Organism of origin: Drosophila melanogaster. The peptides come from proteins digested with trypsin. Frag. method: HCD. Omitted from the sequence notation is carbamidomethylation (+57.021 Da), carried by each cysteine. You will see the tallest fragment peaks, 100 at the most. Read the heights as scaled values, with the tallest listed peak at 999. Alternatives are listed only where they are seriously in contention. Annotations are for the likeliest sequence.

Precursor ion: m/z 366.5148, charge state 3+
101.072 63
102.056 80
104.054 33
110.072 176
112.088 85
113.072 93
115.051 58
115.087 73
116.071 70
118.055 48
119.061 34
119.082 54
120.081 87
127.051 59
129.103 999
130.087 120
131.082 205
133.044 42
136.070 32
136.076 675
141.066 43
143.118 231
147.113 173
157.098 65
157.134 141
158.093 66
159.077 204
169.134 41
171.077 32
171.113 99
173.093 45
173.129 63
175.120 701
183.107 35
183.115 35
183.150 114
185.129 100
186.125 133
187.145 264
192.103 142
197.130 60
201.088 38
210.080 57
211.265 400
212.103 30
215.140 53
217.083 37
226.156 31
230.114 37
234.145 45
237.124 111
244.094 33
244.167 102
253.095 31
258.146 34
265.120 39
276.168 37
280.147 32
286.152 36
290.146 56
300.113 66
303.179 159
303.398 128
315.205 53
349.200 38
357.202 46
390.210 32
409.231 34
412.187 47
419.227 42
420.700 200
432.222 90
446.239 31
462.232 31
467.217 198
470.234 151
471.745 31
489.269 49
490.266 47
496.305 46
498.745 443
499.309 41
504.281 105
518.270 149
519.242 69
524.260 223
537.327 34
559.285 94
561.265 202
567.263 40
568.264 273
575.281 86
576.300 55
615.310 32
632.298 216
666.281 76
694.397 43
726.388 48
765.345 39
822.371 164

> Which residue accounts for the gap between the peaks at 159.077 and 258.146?
The distance between the peaks is 99.069, which fits the residue mass of valine (V), 99.068.

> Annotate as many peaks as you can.
- y1, 175.120
- y2, 290.146
- y4, 524.260
- y6++, 420.700
- y7++, 470.234
- y8++, 498.745
- b2, 159.077
- b3, 258.146
- y1-NH3, 158.093
- y6-NH3++, 412.187
- b2-H2O, 141.066
- a2, 131.082
- imm. H, 110.072
- imm. R-NH3, 112.088
- imm. C(cam), 133.044

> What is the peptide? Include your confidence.
TGVCRPHDR
Est. probability: 99%
Lower-ranked matches: n/a

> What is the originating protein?
Serine hydroxymethyltransferase (Shmt, Q9W457), residues 184 to 192.

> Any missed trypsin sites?
No missed cleavages.

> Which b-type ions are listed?
b2 and b3.